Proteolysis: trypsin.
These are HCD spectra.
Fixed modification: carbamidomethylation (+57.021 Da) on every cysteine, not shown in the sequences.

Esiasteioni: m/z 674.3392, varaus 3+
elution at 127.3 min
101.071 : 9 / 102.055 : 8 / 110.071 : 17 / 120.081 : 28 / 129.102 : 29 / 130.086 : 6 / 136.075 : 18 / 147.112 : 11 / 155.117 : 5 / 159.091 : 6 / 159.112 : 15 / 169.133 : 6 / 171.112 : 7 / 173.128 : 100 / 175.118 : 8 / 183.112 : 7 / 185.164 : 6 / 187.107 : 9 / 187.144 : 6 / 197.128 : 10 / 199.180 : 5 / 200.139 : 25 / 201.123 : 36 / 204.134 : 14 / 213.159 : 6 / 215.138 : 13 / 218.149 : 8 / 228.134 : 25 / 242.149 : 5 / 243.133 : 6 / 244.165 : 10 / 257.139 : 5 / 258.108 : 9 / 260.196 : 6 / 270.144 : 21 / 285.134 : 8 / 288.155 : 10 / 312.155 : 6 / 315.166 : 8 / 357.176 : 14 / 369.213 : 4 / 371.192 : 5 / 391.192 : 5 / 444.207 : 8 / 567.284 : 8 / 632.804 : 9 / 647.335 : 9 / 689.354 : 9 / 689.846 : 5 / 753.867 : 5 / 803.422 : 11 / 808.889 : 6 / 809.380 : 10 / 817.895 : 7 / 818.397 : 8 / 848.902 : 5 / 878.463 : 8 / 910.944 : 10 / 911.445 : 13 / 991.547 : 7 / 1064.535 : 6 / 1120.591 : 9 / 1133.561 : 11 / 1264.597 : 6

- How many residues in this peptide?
  It contains 19 residues.

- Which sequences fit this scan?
  SISVQELMGCLGVAKEDGK
Est. probability: 99%

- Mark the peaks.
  {"173.128": "a2", "201.123": "b2", "129.102": "y1-H2O", "200.139": "int(AK)", "228.134": "int(VQ)", "270.144": "b3-H2O", "204.134": "y2", "357.176": "int(VQE)", "215.138": "int(EL-CO)", "911.445": "y17++ 13C", "1133.561": "y11", "147.112": "y1", "803.422": "y8", "288.155": "b3", "809.380": "y15-NH3++", "910.944": "y17++", "101.071": "immonium Q", "647.335": "y6", "187.107": "y2-NH3", "258.108": "int(QE)", "632.804": "y12++", "102.055": "immonium E", "567.284": "y11++", "818.397": "y15++ 13C", "444.207": "int(SVQE)", "315.166": "y6-H2O++", "817.895": "y15++", "171.112": "int(LG)", "183.112": "b2-H2O", "130.086": "y1-NH3", "808.889": "y15-H2O++", "1264.597": "y12", "243.133": "int(EL)", "753.867": "y14++", "371.192": "int(QEL)", "369.213": "b4-H2O"}

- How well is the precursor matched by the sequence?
  Taking 674.3396 as the calculated m/z, the error equals -0.6 ppm.

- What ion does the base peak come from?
  That's a2 at m/z 173.128, in other words the first 2 residues (SI), charge 1+, minus CO.

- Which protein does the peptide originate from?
  SPARC-related modular calcium-binding protein 2 (SMOC2, Q9H3U7), residues 403 to 421.